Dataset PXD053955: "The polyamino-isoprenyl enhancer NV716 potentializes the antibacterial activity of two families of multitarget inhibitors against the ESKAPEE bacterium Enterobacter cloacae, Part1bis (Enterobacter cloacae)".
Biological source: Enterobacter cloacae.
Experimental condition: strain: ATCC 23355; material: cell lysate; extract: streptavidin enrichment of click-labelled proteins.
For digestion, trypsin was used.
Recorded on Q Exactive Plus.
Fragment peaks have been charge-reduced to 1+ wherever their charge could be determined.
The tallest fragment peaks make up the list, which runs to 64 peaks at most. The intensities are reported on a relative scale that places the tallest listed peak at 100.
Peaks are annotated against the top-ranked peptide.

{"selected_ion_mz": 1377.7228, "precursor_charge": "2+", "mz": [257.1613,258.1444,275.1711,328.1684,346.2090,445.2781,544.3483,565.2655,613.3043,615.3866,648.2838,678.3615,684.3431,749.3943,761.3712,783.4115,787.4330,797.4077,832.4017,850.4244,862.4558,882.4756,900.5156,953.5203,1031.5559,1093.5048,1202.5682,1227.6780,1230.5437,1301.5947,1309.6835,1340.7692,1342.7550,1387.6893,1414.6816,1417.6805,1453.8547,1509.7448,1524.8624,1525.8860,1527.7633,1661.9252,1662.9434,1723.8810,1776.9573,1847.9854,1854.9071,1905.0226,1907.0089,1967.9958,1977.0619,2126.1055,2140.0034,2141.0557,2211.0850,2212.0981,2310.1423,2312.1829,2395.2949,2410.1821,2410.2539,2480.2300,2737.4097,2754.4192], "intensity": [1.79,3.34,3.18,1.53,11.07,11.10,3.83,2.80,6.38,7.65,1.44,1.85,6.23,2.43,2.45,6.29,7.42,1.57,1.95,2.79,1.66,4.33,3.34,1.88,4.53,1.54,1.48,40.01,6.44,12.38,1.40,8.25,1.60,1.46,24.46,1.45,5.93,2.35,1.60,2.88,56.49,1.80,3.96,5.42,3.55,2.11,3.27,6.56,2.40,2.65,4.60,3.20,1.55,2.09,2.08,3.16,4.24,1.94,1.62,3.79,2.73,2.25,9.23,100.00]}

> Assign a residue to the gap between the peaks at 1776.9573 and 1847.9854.
The separation is 71.0281, consistent with alanine (A) at residue mass 71.0371.

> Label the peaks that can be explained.
y2 +QK 275.1711 | y3 +A 346.2090 | y4 +V 445.2781 | y5 +V 544.3483 | y6 +A 615.3866 | y8 +GD 787.4330 | y9 +L 900.5156 | y10 +M 1031.5559 | y12 +PV 1227.6780 | y13 +I 1340.7692 | y14 +I 1453.8547 | y15 +A 1524.8624 | y16 +H 1661.9252 | y17 +D 1776.9573 | y18 +A 1847.9854 | y19 +G 1905.0226 | b9 850.4244 | b12 +GAD 1093.5048 | b13 +H 1230.5437 | b14 +A 1301.5947 | b15 +I 1414.6816 | b16 +I 1527.7633 | b18 +PV 1723.8810 | b18^2 862.4558 | b19 +M 1854.9071 | b20 +L 1967.9958 | b23 +GDA 2211.0850 | b24 +V 2310.1423 | b26 +VA 2480.2300 | y2-H2O 257.1613 | y2-NH3 258.1444 | b7-H2O 648.2838 | b8-H2O 761.3712 | b9-H2O 832.4017 | b16-H2O 1509.7448 | a13 1202.5682 | parent 2754.4192 | int PVM 328.1684 | int PVMLGD 613.3043 | b23 13C 2212.0981

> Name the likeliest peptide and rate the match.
{"MSAAGFTLAGADHAIIPVMLGDAVVAQK": "99%"}

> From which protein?
2-amino-3-ketobutyrate coenzyme A ligase (kbl, A0ABD0BMR6), residues 313 to 340.

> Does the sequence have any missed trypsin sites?
Zero missed sites.